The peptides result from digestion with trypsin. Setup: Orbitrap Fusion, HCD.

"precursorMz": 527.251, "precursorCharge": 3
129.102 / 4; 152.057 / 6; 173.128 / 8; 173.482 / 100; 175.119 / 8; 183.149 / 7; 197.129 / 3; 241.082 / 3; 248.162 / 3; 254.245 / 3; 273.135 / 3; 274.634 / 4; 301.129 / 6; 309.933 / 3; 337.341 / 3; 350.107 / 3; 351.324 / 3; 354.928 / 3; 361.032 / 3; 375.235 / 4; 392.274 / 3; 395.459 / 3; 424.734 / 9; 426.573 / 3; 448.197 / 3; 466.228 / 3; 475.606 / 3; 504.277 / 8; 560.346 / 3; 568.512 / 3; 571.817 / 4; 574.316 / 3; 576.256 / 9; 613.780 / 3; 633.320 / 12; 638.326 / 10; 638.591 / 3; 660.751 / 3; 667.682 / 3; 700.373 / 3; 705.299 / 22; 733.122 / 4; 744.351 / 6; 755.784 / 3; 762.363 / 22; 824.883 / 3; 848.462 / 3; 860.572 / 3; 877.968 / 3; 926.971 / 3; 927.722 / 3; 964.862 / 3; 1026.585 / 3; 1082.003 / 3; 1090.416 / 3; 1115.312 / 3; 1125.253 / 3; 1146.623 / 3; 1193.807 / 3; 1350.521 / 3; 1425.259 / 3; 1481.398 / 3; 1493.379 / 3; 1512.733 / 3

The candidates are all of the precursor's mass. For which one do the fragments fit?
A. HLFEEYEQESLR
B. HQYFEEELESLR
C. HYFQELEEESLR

Candidate C: HYFQELEEESLR. In terms of matched b and y ions, the counts are 3 for A, 5 for B and 9 for C.

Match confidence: almost certain, 99%
Fragment annotation:
- 762.363: y6
- 705.299: b5
- 633.320: y5
- 576.256: b4
- 504.277: y4
- 175.119: y1
- 301.129: b2
- 744.351: y6-H2O
- 375.235: y3
- 448.197: b3
- 273.135: a2